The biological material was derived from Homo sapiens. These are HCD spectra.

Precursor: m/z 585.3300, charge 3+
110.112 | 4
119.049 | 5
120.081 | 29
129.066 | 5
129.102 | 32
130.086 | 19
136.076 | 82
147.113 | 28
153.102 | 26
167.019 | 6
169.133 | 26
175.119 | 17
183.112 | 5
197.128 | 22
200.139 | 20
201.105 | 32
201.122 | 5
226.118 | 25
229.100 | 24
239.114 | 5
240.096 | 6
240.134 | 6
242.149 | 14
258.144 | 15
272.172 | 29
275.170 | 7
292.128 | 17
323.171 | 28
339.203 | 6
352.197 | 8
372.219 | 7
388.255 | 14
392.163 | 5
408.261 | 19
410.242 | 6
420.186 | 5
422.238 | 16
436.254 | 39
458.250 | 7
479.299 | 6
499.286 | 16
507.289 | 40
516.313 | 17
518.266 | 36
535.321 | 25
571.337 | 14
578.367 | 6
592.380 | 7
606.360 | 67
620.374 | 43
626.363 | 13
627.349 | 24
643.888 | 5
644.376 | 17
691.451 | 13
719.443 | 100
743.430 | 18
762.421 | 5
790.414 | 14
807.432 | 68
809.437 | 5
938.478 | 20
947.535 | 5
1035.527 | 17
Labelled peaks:
- 147.113: y1 +K
- 275.170: y2 +Q
- 388.255: y3 +L
- 516.313: y4 +Q
- 644.376: y5 +Q
- 807.432: y6 +Y
- 938.478: y7 +M
- 1035.527: y8 +P
- 518.266: y8^2
- 197.128: b2 +VP
- 422.238: b4 +PQ
- 535.321: b5 +I
- 606.360: b6 +A
- 719.443: b7 +L
- 947.535: b9 +PM
- 129.102: y1-H2O
- 130.086: y1-NH3
- 258.144: y2-NH3
- 499.286: y4-NH3
- 627.349: y5-NH3
- 790.414: y6-NH3
- 169.133: a2
- 578.367: a6
- 691.451: a7
- 201.105: internal-PM-CO
- 226.118: internal-PQ
- 229.100: internal-PM
- 242.149: internal-QI
- 292.128: internal-YQ
- 323.171: internal-PPQ
- 339.203: internal-PQI
- 392.163: internal-PMY
- 410.242: internal-PQIA
- 420.186: internal-YQQ
- 436.254: internal-PPQI
- 507.289: internal-PPQIA
- 620.374: internal-PPQIAL
- 136.076: immonium Y
What it could be:
1) VPPQIALPMYQQLQK (90%)
Molecular formula: C81H132N20O21S; Theoretical neutral mass: 1752.9597 Da; Source protein: BRCA2 and CDKN1A-interacting protein (BCCIP, Q9P287); Residues: 187-201; Precursor neutral mass: 1752.968 Da